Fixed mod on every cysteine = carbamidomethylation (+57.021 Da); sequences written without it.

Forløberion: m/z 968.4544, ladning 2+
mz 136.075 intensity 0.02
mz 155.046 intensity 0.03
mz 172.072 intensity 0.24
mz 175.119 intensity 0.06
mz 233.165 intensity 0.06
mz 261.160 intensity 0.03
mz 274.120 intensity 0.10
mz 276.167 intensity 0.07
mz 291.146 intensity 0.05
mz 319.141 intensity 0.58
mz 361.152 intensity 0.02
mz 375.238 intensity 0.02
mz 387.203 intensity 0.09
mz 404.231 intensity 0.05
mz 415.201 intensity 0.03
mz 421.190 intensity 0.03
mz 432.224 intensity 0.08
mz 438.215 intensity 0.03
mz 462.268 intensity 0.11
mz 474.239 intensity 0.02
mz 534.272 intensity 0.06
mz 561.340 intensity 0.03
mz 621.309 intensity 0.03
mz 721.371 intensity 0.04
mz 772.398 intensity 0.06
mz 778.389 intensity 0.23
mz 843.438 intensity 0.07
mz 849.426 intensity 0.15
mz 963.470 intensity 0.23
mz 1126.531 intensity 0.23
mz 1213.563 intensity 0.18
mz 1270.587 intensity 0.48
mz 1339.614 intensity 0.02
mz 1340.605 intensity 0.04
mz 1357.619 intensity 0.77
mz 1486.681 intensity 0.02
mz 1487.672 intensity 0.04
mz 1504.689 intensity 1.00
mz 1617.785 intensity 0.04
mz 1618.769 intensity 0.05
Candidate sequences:
- GNFIFSGSYNAGCVSVTR 0.99
Calculated mass: 1934.8945 Da
Precursor mass error: -0.1 ppm
Measured neutral mass: 1934.894 Da
Marked peaks:
imm Y: 136.08
b2-NH3: 155.05
b2: 172.07
y1: 175.12
internal FI-CO: 233.17
internal FI: 261.16
y2: 276.17
a3: 291.15
b3: 319.14
y3: 375.24
a4: 404.23
b4-NH3: 415.20
b4: 432.22
y4: 462.27
y5: 561.34
y6: 721.37
y7: 778.39
y8: 849.43
y9: 963.47
y10: 1126.53
y11: 1213.56
y12: 1270.59
y13-H2O: 1339.61
y13-NH3: 1340.61
y13: 1357.62
y14-H2O: 1486.68
y14-NH3: 1487.67
y14: 1504.69
y15: 1617.79
y15 iso1: 1618.77

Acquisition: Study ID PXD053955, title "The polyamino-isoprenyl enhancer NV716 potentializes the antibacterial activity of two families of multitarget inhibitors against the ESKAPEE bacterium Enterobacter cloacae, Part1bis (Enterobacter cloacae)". Sample species: Enterobacter cloacae. The sample: strain: ATCC 23355; material: cell lysate; extract: streptavidin enrichment of click-labelled proteins. Proteolysis: trypsin. The measurements were made on Q Exactive Plus. Fragments with a clear isotope pattern were recalculated as singly charged ions.